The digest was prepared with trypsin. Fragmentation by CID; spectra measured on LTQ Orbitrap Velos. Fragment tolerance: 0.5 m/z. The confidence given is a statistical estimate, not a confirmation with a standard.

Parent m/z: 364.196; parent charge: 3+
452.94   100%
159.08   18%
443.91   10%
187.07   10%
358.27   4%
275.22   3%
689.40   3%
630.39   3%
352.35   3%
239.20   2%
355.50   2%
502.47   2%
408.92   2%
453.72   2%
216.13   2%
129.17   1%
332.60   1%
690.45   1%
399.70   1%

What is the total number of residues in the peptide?
It has 10 residues.

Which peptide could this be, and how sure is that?
SVSKPDSDKK
Estimated confidence: 0.99

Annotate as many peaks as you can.
452.94: y8^2; 159.08: a2; 443.91: y8-H2O^2; 187.07: b2; 358.27: prec-H2O^3; 275.22: y2; 689.40: y6; 239.20: y4^2; 502.47: y9^2; 690.45: y6 iso1

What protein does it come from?
Cell surface protein cwp84 (cwp84, Q183M1), residues 326 to 335.

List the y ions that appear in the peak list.
y2, y4, y6, y8 and y9.

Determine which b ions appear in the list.
b2.